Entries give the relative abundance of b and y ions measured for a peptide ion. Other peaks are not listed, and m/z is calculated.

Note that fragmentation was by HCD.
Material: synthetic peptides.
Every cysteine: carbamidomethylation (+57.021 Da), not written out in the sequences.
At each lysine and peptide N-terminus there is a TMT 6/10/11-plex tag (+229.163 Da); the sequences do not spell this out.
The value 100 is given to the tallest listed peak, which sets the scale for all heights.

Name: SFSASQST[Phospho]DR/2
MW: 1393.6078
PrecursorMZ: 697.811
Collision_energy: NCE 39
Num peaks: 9
175.1190 100 y1
290.1459 27 y2
317.2022 25 b1
464.2707 17 b2
551.3027 25 b3
622.3398 33 b4
709.3718 28 b5
837.4304 28 b6
924.4624 5 b7

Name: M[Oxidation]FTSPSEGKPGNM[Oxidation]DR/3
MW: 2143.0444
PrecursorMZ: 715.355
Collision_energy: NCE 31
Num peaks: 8
175.1190 100 y1
560.2925 50 y8(2+)
705.2985 50 y6
716.8563 25 y11(2+)
720.3839 100 b9(2+)
760.3723 50 y12(2+)
884.4303 25 y14(2+)
985.4736 50 b14(2+)

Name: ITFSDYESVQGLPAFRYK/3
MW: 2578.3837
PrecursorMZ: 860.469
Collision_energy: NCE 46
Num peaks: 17
343.2543 76 b1
376.2757 80 y1
444.3019 47 b2
505.8029 7 y6(2+)
539.3391 32 y2
591.3704 21 b3
654.8849 3 y9(2+)
678.4024 28 b4
695.4402 5 y3
793.4293 100 b5
913.5457 2 y5
956.4927 18 b6
1010.5984 22 y6
1085.5353 14 b7
1172.5673 6 b8
1180.7040 9 y8
1308.7626 4 y9

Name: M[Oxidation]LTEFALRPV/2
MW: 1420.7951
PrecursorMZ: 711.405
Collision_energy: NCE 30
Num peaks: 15
118.0863 4 y1
215.1390 46 y2
371.2401 9 y3
377.2056 25 b1
490.2897 9 b2
591.3373 11 b3
604.3390 100 b8(2+)
702.4297 51 y6
720.3799 17 b4
831.4723 22 y7
867.4484 11 b5
932.5200 19 y8
938.4855 14 b6
1045.6040 26 y9
1051.5696 8 b7

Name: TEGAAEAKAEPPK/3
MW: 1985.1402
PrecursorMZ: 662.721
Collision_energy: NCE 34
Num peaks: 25
285.6943 3 y3(2+)
331.2179 9 b1
376.2757 22 y1
460.2605 11 b2
473.3285 9 y2
517.2819 3 b3
564.3631 5 y6(2+)
570.3813 76 y3
588.3190 5 b4
599.8817 22 y7(2+)
608.8505 26 b8(2+)
644.3691 24 b9(2+)
659.3562 6 b5
664.4030 5 y8(2+)
699.4238 8 y4
699.9215 6 y9(2+)
708.8904 100 b10(2+)
735.4401 3 y10(2+)
757.4167 7 b11(2+)
763.9507 12 y11(2+)
770.4610 6 y5
788.3987 10 b6
828.4720 9 y12(2+)
859.4359 4 b7
1416.7734 3 b10

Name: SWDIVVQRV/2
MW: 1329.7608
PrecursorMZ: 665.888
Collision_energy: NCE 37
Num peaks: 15
274.1874 6 y2
317.2022 26 b1
402.2459 8 y3
501.3144 10 y4
503.2816 7 b2
600.3828 10 y5
607.3481 23 b8(2+)
618.3085 100 b3
713.4669 61 y6
731.3926 57 b4
828.4938 12 y7
830.4610 58 b5
929.5294 26 b6
1014.5731 13 y8
1057.5880 7 b7

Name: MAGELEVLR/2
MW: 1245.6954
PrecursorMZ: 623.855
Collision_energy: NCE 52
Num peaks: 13
175.1190 100 y1
288.2030 9 y2
361.2107 40 b1
387.2714 15 y3
432.2478 22 b2
489.2693 32 b3
516.3140 3 y4
618.3119 88 b4
629.3981 5 y5
731.3959 18 b5
815.4622 1 y7
860.4385 8 b6
886.4993 2 y8

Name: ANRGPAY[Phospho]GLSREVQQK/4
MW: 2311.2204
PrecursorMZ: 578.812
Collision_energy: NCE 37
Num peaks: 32
286.1793 100 b3(2+)
301.2073 19 b1
314.6901 82 b4(2+)
316.7001 7 y3(2+)
363.2164 8 b5(2+)
376.2757 97 y1
398.7350 15 b6(2+)
415.2502 22 b2
484.9152 22 b11(3+)
504.3343 77 y2
520.2498 20 b7(2+)
527.9294 26 b12(3+)
548.7606 19 b8(2+)
552.3221 39 y7(2+)
560.9522 12 b13(3+)
562.2922 61 y12(3+)
581.2994 10 y13(3+)
603.6384 18 b14(3+)
605.3026 58 b9(2+)
608.8642 22 y8(2+)
632.3929 54 y3
637.3749 95 y9(2+)
646.3246 22 b15(3+)
648.8186 19 b10(2+)
671.3474 13 y15(3+)
731.4613 25 y4
758.8898 60 y10(2+)
794.4083 41 y11(2+)
842.9347 61 y12(2+)
860.5039 14 y5
871.4454 39 y13(2+)
904.9539 8 b14(2+)